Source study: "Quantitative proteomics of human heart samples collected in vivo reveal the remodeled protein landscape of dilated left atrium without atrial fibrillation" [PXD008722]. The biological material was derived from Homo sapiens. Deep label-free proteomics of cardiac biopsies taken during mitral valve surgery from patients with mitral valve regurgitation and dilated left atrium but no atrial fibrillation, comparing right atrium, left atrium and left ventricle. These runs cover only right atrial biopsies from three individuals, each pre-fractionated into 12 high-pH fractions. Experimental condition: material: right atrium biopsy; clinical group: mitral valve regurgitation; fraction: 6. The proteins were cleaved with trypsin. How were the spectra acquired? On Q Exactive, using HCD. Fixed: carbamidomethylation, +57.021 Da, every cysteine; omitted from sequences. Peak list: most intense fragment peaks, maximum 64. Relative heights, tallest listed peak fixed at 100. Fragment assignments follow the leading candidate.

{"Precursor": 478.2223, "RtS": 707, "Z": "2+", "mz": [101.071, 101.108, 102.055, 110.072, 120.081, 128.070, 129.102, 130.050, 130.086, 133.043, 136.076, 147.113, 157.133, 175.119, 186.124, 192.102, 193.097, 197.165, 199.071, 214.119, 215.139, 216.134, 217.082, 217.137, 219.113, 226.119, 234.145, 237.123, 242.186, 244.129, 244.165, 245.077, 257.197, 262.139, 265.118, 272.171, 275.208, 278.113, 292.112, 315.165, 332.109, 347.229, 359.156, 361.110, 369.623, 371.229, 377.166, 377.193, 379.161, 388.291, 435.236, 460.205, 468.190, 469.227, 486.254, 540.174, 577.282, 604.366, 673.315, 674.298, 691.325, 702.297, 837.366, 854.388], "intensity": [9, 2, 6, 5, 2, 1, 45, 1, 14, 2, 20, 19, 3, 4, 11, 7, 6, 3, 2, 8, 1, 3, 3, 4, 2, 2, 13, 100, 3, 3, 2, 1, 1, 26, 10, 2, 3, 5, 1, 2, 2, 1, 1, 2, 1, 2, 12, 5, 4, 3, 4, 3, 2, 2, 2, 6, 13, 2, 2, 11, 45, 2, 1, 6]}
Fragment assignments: {"147.11": "y1 +K", "262.14": "y2 +D", "377.17": "y3 +D", "577.28": "y5 +VT", "691.33": "y6 +N", "854.39": "y7 +Y", "265.12": "b2 +TY", "379.16": "b3 +N", "129.10": "y1-H2O", "130.09": "y1-NH3", "244.13": "y2-H2O", "359.16": "y3-H2O", "460.21": "y4-H2O", "673.32": "y6-H2O", "674.30": "y6-NH3", "837.37": "y7-NH3", "237.12": "a2", "186.12": "internal NV-CO", "199.07": "internal TD-H2O", "214.12": "internal NV", "217.08": "internal TD", "278.11": "internal YN", "315.17": "internal NVT", "332.11": "internal TDD", "101.11": "Imm-K", "136.08": "Imm-Y"}
Potential peptides: {"TYNVTDDK": 0.99}
PTMs: none
Molecular formula: C40H62N10O17
Monoisotopic mass: 954.4294 Da
Bonds covered: 6 of 7
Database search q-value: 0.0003
Source protein: cGMP-inhibited 3',5'-cyclic phosphodiesterase 3A (PDE3A, Q14432)
Location: 806-813
Species: Homo sapiens